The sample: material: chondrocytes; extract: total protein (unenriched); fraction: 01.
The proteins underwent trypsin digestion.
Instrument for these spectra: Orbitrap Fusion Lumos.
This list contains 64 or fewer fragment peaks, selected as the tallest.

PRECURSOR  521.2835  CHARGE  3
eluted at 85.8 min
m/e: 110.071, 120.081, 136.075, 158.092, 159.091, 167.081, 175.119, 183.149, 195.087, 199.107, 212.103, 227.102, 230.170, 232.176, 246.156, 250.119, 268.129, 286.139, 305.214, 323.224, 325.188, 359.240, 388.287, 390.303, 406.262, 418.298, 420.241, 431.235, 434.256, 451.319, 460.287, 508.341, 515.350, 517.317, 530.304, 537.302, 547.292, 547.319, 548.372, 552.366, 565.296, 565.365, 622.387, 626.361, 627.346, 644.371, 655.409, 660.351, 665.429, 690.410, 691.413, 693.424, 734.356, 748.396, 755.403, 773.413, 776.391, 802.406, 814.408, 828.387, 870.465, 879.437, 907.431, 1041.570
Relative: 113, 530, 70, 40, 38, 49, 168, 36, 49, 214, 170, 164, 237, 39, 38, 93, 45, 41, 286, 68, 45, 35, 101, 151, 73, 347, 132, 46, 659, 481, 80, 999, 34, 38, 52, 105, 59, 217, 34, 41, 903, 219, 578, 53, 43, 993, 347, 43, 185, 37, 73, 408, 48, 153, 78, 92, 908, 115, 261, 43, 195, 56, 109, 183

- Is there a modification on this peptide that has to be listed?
  Yes, the peptide bears a TMTpro tag on the N-terminus and a TMTpro tag on K8.

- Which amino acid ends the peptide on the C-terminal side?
  Lysine (K)

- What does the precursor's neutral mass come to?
  Neutral mass: 1560.829 Da; formula: (m/z − 1.00728) × 3.

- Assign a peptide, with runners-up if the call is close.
    (tmtpro)-EMPNMFGK(tmtpro), confident

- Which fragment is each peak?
  imm F (120.08); int(PN) (212.10); whole tag (305.21); a(1) (406.26); b(1) (434.26); y(1) (451.32); y(2) (508.34); a(2) (537.30); b(2)-H2O (547.29); b(2) (565.30); y(3) (655.41); a(4) (748.40); b(4) (776.39); a(5) (879.44); b(5) (907.43)
Further peaks fit a co-eluting peptide: (tmtpro)-LFGAPEPSTIAR, 3+, precursor 521.63. Ions: y(1) (175.12); y(2) (246.16); y(3) (359.24); y(4) (460.29); y(5) (547.32); b(2) (565.37); b(3) (622.39); y(6) (644.37); b(4) (693.42); y(7) (773.41); y(8) (870.47)